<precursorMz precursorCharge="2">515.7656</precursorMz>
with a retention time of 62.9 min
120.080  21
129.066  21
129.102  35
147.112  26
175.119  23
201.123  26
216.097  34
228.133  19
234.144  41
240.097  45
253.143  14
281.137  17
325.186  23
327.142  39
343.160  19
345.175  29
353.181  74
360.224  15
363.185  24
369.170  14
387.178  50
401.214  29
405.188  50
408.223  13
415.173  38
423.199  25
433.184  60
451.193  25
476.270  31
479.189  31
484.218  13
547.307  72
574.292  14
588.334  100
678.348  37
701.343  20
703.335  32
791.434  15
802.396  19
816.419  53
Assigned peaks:
y1	147.112
y2	234.144
y3	363.185
y4	476.270
y5	547.307
y6	678.348
y7	791.434
b2	240.097
b3	353.181
b4	484.218
y1-H2O	129.102
y3-H2O	345.175
a3	325.186
Proposed sequence: [Gln->pyro-Glu]-QQLMAIESK (99%)
Mods: cyclisation to pyroglutamate on the N-terminus
Calculated mass: 1029.5165 Da
Backbone bonds with an ion: 7 of 8
Protein: Phosphate transport regulator (VC_2441, Q9KPD1)
Protein positions: 183-191
Taxon: Vibrio cholerae
Residues the ladder does not order: Q1-Q2

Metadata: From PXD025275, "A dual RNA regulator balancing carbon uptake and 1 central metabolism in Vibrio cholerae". Species: Vibrio cholerae O1 biovar El Tor str. N16961. Recorded for this sample: material: cell lysate immunoprecipitate; genotype: wild type with SPA-tagged vcdP over-expression plasmid; treatment: anti-FLAG pull-down; medium: LB; time: mid-log phase. Protein digestion was performed with trypsin. MS2 spectra: HCD, acquired on Q Exactive Plus.